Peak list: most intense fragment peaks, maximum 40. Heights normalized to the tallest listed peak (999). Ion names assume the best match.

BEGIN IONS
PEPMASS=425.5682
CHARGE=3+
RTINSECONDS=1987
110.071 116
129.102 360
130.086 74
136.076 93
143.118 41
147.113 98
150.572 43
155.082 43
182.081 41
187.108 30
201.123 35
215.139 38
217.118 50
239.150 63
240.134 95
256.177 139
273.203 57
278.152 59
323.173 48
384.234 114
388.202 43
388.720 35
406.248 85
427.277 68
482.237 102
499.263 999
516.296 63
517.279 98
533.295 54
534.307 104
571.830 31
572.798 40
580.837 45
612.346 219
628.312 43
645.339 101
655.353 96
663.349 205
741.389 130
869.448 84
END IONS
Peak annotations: 129.102 [y1-H2O], 130.086 [y1-NH3], 147.113 [y1], 239.150 [b2-NH3], 256.177 [b2], 278.152 [y2], 323.173 [y5-H2O++], 384.234 [b3], 388.202 [int(QKM)], 388.720 [y6++], 406.248 [y3], 482.237 [b4-NH3], 499.263 [b4], 516.296 [y4-H2O], 517.279 [y4-NH3], 534.307 [y4], 612.346 [b5], 645.339 [y5-H2O], 663.349 [y5], 741.389 [b6], 869.448 [b7]
First choice: RVQDLEQKMK (prob. 99%)
Mods: none
Precursor mass error: +1.2 ppm
Matched intensity: 75%
Backbone bonds with an ion: 8 of 9
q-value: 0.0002
Source protein: Signal transducer and activator of transcription 3 (STAT3, P40763)
Location: 154-163
Neutral mass: 1273.683 Da
Order taken from the database: R1-V2

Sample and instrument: Material from Homo sapiens was analysed. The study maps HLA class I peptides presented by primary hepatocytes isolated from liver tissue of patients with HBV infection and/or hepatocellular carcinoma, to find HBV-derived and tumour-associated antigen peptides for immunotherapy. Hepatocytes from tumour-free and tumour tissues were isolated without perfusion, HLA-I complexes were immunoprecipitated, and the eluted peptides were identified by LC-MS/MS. The samples were not digested with a protease. Run on Orbitrap Fusion Lumos, fragmented with HCD.